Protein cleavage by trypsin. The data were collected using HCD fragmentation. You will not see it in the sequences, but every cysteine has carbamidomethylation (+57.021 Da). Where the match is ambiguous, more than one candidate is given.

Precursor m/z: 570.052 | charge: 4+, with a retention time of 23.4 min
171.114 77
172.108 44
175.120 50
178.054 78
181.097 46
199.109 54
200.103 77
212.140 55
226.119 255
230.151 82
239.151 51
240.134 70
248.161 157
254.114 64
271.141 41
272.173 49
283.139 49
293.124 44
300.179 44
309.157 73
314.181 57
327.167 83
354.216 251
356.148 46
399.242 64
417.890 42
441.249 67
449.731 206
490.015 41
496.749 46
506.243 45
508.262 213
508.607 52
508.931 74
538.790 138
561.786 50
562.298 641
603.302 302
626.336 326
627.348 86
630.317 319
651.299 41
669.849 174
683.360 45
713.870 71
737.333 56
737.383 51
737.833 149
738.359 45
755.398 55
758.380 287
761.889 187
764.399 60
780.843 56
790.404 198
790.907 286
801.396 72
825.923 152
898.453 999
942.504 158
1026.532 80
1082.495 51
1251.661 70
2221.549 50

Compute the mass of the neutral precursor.
Neutral mass: 2276.179 Da; formula: (m/z − 1.00728) × 4.

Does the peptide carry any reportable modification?
The answer is no.

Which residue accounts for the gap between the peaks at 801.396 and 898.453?
The spacing comes out at 97.057. That corresponds to proline (P), residue mass 97.053.

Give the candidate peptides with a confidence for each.
#1 TKPTQAAGPSSPQKPPTPEETK	99%

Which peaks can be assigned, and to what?
m/z 248.161: y(2)
m/z 506.243: y(4)
m/z 603.302: y(5)
m/z 801.396: y(7)
m/z 898.453: y(8)
m/z 449.731: y(8)++
m/z 1251.661: y(11)
m/z 626.336: y(11)++
m/z 417.890: y(11)+++
m/z 669.849: y(12)++
m/z 761.889: y(14)++
m/z 508.262: y(14)+++
m/z 790.404: y(15)++
m/z 825.923: y(16)++
m/z 683.360: y(20)+++
m/z 230.151: b(2)
m/z 627.348: b(6)
m/z 314.181: b(6)++
m/z 755.398: b(8)
m/z 1026.532: b(11)
m/z 562.298: b(12)++
m/z 212.140: b(2)-H2O
m/z 737.383: b(8)-H2O
m/z 171.114: PT-CO internal
m/z 172.108: QA-CO internal
m/z 181.097: PT-H2O internal
m/z 199.109: PT internal
m/z 200.103: QA internal
m/z 226.119: PQ internal
m/z 271.141: QAA internal
m/z 309.157: PTQ-H2O internal
m/z 327.167: PTQ internal
m/z 354.216: PQK internal
m/z 356.148: PEE internal
m/z 441.249: SPQK internal
m/z 651.299: PPTPEE internal
m/z 790.907: y(15)++ M+1

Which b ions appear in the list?
b2, b6, b8, b11 and b12.

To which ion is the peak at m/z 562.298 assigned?
Peak m/z 562.298 -> b(12)++: the first 12 residues (TKPTQAAGPSSP), charge 2+.

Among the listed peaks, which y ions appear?
y2, y4, y5, y7, y8, y11, y12, y14, y15, y16 and y20.